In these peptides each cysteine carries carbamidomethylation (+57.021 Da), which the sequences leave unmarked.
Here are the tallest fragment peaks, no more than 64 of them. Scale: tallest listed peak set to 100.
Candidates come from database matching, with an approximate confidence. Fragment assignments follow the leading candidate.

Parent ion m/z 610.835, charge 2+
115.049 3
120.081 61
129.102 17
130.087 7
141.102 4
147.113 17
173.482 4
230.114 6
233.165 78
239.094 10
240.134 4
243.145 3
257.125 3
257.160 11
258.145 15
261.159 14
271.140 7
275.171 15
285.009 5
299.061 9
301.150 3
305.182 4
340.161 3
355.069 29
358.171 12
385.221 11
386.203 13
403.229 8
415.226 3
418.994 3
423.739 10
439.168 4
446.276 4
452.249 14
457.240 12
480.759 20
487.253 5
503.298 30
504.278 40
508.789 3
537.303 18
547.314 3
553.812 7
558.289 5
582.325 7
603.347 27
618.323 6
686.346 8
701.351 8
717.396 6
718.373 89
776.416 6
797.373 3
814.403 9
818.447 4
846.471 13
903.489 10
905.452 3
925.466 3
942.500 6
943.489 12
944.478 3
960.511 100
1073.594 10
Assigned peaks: 147.113 = y1; 275.171 = y2; 403.229 = y3; 504.278 = y4; 603.347 = y5; 718.373 = y6; 960.511 = y7; 480.759 = y7²⁺; 1073.594 = y8; 537.303 = y8²⁺; 261.159 = b2; 503.298 = b3; 618.323 = b4; 717.396 = b5; 818.447 = b6; 129.102 = y1-H2O; 130.087 = y1-NH3; 257.160 = y2-H2O; 258.145 = y2-NH3; 385.221 = y3-H2O; 386.203 = y3-NH3; 487.253 = y4-NH3; 701.351 = y6-NH3; 942.500 = y7-H2O; 943.489 = y7-NH3; 301.150 = b4-NH3²⁺; 233.165 = a2; 230.114 = TQ internal; 257.125 = QQ internal; 358.171 = K[GG]D internal; 457.240 = K[GG]DV internal; 558.289 = K[GG]DVT internal; 120.081 = imm. F
Best match: FLK[GG]DVTQQK (99%)
Modified residues: a diglycine remnant of ubiquitin on K3; Monoisotopic mass: 1219.6561 Da; Intensity explained: 77%; Cleavages seen: 8 of 8; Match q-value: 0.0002; Protein: Cytochrome P450 2C70 (Cyp2c70, Q91W64); Position in protein: 232-240; Taxon: Mus musculus; Neutral mass: 1219.655 Da; Stretches of unproven order: none

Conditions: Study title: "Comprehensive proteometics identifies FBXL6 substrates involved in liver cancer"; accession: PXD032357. Organism(s): Mus musculus. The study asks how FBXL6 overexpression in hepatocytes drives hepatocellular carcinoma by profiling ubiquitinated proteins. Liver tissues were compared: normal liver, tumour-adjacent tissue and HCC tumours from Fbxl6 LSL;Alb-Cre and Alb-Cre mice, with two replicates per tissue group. Recorded for this sample: material: liver tissue; health: hepatocellular carcinoma. Proteins were digested with trypsin. Mass spectrometer: Orbitrap Fusion. Fragmentation method: HCD.